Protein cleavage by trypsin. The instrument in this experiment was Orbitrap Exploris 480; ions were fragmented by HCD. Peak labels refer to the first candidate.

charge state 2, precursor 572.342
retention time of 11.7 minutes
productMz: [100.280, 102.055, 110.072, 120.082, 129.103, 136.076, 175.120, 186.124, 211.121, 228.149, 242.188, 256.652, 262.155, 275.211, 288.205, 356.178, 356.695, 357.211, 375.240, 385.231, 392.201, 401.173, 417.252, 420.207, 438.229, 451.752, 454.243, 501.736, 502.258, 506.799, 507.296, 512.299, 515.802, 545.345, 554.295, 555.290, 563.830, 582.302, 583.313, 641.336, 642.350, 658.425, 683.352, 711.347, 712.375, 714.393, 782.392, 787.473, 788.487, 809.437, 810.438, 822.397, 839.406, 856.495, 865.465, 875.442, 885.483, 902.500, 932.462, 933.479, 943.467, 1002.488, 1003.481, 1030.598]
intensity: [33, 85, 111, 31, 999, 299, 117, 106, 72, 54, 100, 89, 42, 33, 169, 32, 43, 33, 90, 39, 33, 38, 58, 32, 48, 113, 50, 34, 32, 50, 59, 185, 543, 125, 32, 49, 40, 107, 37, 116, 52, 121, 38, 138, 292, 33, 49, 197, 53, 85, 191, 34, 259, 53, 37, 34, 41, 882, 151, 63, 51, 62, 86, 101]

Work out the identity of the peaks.
175.120 [y1 +R], 288.205 [y2 +L], 417.252 [y3 +E], 545.345 [y4 +K], 658.425 [y5 +L], 787.473 [y6 +E], 902.500 [y7 +D], 451.752 [y7²⁺], 1030.598 [y8 +K], 515.802 [y8²⁺], 242.188 [b2 +IK], 357.211 [b3 +D], 385.231 [y6-H2O²⁺], 506.799 [y8-H2O²⁺], 563.830 [p-NH3²⁺], 102.055 [imm E], 507.296 [y8-H2O²⁺ 13C]

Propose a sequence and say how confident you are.
IKDELKELR, 99%
Likely interfering peptide: ARPEQEAGYAEHLSR, 3+, precursor 571.95. Ions: 228.149 [b2], 262.155 [y2], 375.240 [y3], 454.243 [b4], 512.299 [y4], 582.302 [b5], 711.347 [b6], 712.375 [y6], 839.406 [b8], 875.442 [y7], 932.462 [y8]